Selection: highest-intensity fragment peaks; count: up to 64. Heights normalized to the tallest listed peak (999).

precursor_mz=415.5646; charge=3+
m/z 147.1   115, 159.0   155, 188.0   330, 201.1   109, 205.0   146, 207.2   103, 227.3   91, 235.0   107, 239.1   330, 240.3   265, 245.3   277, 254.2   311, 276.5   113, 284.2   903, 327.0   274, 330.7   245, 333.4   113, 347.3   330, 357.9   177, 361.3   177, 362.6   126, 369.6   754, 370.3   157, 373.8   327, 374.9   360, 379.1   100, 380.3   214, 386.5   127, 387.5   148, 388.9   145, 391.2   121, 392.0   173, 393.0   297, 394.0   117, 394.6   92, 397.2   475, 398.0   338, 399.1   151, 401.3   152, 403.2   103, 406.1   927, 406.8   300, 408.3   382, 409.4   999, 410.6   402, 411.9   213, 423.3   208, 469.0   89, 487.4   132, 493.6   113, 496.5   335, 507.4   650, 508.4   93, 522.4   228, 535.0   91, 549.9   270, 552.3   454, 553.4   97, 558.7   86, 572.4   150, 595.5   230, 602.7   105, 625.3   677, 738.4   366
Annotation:
147.1 y1+
423.3 y3+
552.3 y4+
738.4 y5+
369.6 y5++
496.5 y8++
408.3 b4+
507.4 b5+
347.3 b6++
411.9 b7++
493.6 b8++
549.9 b9++
391.2 b4-NH3+
380.3 a4+
254.2 b2+ or b5++
508.4 b5+ 13C
553.4 y4+ 13C
First choice: PRPGVWEYLK
ID confidence: moderate
Alternative assignments: PRPGVWEYIK - very low

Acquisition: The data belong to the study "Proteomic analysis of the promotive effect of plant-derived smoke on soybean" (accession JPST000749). Recorded for this sample: organism: Glycine max (soybean). Digestion: trypsin. Analysis was carried out on LTQ Orbitrap. Fragments were measured at unit resolution, so match them within 0.5 m/z.